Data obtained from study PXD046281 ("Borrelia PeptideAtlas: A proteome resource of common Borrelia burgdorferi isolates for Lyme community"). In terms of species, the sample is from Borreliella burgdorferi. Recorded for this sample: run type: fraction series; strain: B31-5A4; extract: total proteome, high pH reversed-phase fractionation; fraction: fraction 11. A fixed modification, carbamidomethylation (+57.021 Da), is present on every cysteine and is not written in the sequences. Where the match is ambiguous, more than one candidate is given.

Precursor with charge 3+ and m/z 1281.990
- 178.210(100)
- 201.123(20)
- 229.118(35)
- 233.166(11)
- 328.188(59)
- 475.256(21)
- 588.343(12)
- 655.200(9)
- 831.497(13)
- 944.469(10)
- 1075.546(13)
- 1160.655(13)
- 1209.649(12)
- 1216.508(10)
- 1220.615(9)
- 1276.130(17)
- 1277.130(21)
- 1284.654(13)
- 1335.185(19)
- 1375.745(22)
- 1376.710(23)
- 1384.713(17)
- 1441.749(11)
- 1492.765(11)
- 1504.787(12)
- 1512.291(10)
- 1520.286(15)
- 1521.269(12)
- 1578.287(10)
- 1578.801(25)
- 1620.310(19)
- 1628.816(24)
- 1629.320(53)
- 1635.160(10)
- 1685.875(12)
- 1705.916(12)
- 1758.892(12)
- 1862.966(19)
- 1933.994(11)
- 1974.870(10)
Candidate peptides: not identified
Precursor neutral mass: 3842.948 Da